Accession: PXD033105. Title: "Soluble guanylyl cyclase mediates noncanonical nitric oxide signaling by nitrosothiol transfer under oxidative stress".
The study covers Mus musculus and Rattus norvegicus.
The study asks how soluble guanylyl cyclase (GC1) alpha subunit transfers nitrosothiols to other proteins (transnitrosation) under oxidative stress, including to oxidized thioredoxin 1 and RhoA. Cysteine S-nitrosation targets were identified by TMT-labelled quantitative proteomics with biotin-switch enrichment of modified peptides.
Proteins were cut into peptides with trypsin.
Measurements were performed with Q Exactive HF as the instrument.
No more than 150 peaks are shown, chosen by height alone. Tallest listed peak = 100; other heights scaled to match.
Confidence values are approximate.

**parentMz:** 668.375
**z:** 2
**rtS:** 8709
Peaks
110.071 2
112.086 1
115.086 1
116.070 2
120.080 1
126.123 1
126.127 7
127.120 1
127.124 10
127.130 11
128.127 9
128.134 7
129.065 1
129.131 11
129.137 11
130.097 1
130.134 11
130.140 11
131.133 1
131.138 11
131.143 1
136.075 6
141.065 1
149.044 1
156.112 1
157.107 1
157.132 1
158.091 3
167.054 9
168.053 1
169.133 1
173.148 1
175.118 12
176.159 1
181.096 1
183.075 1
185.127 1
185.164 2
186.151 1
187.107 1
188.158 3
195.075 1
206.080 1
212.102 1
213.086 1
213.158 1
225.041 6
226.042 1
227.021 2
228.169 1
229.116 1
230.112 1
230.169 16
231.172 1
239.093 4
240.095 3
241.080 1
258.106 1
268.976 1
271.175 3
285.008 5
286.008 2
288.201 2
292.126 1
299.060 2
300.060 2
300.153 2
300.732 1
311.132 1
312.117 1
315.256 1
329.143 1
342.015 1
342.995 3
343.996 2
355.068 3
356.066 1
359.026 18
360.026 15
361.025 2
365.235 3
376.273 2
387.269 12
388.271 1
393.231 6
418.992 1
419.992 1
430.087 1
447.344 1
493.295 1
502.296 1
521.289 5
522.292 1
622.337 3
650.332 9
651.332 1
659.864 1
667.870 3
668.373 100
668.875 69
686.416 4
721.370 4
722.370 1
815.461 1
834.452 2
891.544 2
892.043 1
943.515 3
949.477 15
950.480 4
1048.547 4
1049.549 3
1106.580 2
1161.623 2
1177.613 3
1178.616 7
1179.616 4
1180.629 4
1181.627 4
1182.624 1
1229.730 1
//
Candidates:
  [TMT6plex]-YQEALDVIR | 0.99
Modified residues: a TMT 6/10/11-plex tag on the N-terminus | Intensity explained: 75% | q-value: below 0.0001 | Observed mass: 1334.735 Da
Explained peaks:
y1 175.12
y2 288.20
y3 387.27
y4 502.30
y6 686.42
y7 815.46
y8 943.52
b1 393.23
b2 521.29
b3 650.33
b4 721.37
b5 834.45
b6 949.48
b7 1048.55
b8 1161.62
y1-H2O 157.11
y1-NH3 158.09
y2-NH3 271.18
a1 365.24
a2 493.30
a3 622.34
prec-NH3^2 659.86
prec^2 668.37
internal AL-CO 157.13
internal AL 185.13
internal VI-CO 185.16
internal VI 213.16
internal LD 229.12
internal QE-CO 230.11
internal QE-H2O 240.10
internal QE 258.11
internal ALD 300.15
internal QEA-H2O 311.13
internal QEA 329.14
imm. R-NH3 112.09
imm. Y 136.08
whole tag 230.17
reporter ion 126.12
reporter ion 126.13
reporter ion 127.12
reporter ion 127.12
reporter ion 127.13
reporter ion 128.13
reporter ion 128.13
reporter ion 129.13
reporter ion 129.14
reporter ion 130.13
reporter ion 130.14
reporter ion 131.13
reporter ion 131.14
reporter ion 131.14
whole tag 13C 231.17
y3 13C 388.27
b2 13C 522.29
b3 13C 651.33
prec^2 13C 668.88
b4 13C 722.37
b6 13C 950.48
b7 13C 1049.55